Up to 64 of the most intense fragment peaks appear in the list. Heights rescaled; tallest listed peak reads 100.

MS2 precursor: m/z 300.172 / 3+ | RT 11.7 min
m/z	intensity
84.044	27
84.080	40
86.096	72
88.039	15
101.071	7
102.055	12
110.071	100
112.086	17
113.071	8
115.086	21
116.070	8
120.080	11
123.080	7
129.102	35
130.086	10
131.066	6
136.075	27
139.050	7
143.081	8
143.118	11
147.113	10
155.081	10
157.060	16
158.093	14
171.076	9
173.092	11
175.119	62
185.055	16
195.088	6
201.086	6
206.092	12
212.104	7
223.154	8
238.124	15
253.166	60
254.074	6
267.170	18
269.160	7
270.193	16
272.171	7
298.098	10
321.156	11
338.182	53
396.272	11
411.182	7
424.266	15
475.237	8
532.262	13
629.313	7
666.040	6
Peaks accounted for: 175.119 (y1); 338.182 (y2); 475.237 (y3); 238.124 (y3^2+); 532.262 (y4); 629.313 (y5); 270.193 (b2); 424.266 (b4); 158.093 (y1-17); 321.156 (y2-17); 253.166 (b2-17); 396.272 (a4); 155.081 (int PG); 195.088 (int GH); 86.096 (imm(L/I)); 110.071 (imm(H)); 112.086 (imm(R-17)); 136.075 (imm(Y))
Plausible peptides:
  LRPGHYR [99%]
Formula: C40H63N15O9
Monoisotopic mass: 897.4933 Da
Matched intensity: 57%
Bonds covered: 5 of 6
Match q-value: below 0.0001
Residues whose order the peaks leave open: L1-R2

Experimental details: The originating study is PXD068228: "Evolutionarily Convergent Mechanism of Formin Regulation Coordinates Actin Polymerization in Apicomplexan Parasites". Derived from Toxoplasma gondii ME49. Proteins were proteolysed with trypsin. What were the spectra measured on? Orbitrap Eclipse.